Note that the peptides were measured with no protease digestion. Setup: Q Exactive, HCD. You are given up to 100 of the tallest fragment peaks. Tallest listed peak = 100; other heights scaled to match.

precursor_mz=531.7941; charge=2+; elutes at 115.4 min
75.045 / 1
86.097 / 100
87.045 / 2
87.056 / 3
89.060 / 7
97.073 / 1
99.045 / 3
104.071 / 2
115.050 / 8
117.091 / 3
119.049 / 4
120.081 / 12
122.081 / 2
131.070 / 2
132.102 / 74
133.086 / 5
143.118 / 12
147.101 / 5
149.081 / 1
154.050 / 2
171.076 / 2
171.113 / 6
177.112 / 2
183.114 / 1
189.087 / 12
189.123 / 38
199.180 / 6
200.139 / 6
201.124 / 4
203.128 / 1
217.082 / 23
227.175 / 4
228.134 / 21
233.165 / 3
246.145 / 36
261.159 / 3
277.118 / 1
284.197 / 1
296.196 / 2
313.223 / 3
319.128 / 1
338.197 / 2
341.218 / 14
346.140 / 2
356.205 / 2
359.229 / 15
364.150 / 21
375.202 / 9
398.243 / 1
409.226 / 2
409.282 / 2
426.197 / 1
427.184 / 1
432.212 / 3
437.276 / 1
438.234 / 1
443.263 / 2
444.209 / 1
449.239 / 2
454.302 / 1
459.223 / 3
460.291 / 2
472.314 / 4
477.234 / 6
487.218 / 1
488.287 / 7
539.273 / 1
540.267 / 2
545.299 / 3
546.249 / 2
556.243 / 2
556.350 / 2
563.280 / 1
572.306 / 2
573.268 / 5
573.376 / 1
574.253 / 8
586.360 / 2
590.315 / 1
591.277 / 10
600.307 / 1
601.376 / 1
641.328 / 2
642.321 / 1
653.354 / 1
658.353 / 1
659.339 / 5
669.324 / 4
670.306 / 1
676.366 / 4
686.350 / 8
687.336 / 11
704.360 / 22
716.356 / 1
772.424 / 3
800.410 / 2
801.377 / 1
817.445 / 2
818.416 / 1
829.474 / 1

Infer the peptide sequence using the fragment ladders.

Precursor record: m/z 531.7941 | charge 2+ | neutral mass 1061.574 Da.

y fragments, read from the C-terminus, starting with one water and one proton (19.018):
y1 132.102: +113.084 = L/I
y2 189.123: +57.021 = G
y3 246.145: +57.022 = G
y4 359.229: +113.084 = L/I
y5 472.314: +113.085 = L/I
y6 586.360: +114.046 = N
Gap between the last y ion and the whole peptide (MH+): 476.22 = a gap of unknown composition

b series read N-terminus first; origin at a proton (1.007):
b2 217.082: +216.075 = a gap, perhaps C + L/I, or D + T, or E + S
b3 364.150: +147.068 = F
b4 477.234: +113.084 = L/I
b5 591.277: +114.043 = N
b6 704.360: +113.083 = L/I
b7 817.445: +113.085 = L/I
Delta (MH+ - H2O - last b): 227.13 = a gap, perhaps A + R, or L/I + N, or Q + V

Partial sequence: <gap 216.075>FLNLLGGL. L = Leu or Ile.

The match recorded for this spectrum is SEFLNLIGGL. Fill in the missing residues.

- SE: calculated 216.075, observed 216.075
Whole peptide: calculated 1061.576 Da, measured 1061.574.

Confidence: confident, 99%
Peak identities: 132.102 [y(1)+], 189.123 [y(2)+], 246.145 [y(3)+], 359.229 [y(4)+], 472.314 [y(5)+], 586.360 [y(6)+], 217.082 [b(2)+], 364.150 [b(3)+], 477.234 [b(4)+], 591.277 [b(5)+], 704.360 [b(6)+], 817.445 [b(7)+], 171.113 [y(2)-H2O+], 228.134 [y(3)-H2O+], 341.218 [y(4)-H2O+], 829.474 [y(8)-NH3+], 346.140 [b(3)-H2O+], 459.223 [b(4)-H2O+], 573.268 [b(5)-H2O+], 574.253 [b(5)-NH3+], 686.350 [b(6)-H2O+], 687.336 [b(6)-NH3+], 189.087 [a(2)+], 449.239 [a(4)+], 563.280 [a(5)+], 676.366 [a(6)+], 115.050 [int(GG)], 199.180 [int(LI-CO)], 227.175 [int(LI)], 233.165 [int(FL-CO)], 261.159 [int(FL)], 277.118 [int(EF)], 284.197 [int(LIG)], 375.202 [int(FLN)], 398.243 [int(NLIG)], 454.302 [int(LNLI)], 488.287 [int(FLNL)], 86.097 [immonium L/I], 87.056 [immonium N], 120.081 [immonium F]